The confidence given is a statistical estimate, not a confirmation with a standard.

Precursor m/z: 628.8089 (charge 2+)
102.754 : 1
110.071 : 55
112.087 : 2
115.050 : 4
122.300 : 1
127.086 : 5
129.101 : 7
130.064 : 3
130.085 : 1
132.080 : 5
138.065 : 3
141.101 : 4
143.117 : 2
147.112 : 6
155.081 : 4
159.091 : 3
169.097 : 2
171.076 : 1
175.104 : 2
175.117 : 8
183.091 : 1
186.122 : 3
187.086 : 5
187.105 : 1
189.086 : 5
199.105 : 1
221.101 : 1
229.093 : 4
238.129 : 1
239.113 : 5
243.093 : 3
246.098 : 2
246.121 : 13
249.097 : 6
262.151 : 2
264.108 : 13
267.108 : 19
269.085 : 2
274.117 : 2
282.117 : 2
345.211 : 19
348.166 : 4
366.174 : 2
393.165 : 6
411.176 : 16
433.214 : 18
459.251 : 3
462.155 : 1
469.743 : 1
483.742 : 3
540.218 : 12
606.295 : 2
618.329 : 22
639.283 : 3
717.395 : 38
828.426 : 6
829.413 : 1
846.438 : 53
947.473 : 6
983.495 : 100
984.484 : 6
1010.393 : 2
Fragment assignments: imm H = 110.07, imm R-NH3 = 112.09, imm W = 159.09, y1+ = 175.12, int(HE-CO) = 239.11, a2+ = 246.12, int(HE-H2O) = 249.10, y2+ = 262.15, int(HE) = 267.11, b2+ = 274.12, int(HEV-H2O) = 348.17, int(HEV) = 366.17, b3-H2O+ = 393.17, b3+ = 411.18, y4+ = 433.21, y8-NH3++ = 483.74, b4+ = 540.22, y5+ = 618.33, b5+ = 639.28, y6+ = 717.40, y7-H2O+ = 828.43, y7-NH3+ = 829.41, y7+ = 846.44, y8+ = 983.50
Top candidate: SWHEVK(cam)GNSR
Certainty: leaning

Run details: Proteins were subjected to digestion with trypsin. Instrument = Q Exactive. Multiply charged fragments may be listed at their singly charged m/z, since the data were charge-deconvoluted.